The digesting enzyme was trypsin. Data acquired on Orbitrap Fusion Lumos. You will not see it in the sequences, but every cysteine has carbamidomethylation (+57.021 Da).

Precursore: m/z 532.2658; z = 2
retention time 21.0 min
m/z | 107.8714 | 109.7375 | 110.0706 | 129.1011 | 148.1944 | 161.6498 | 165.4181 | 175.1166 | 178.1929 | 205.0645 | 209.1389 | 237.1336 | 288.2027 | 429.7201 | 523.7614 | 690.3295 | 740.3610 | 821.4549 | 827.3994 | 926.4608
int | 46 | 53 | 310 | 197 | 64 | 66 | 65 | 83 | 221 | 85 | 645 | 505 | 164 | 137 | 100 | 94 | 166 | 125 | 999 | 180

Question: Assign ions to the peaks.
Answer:
y7 827.3994
a2 209.1389
b2 237.1336
immonium H 110.0706
y8 926.4608
y6 740.3610
y2 288.2027
precursor-NH3^2 523.7614
y1 175.1166

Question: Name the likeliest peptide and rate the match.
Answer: HVSHGEELR (0.99)

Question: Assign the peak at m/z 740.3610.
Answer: The peak at m/z 740.3610 is assigned to y6, which represents the last 6 residues (HGEELR), charge 1+.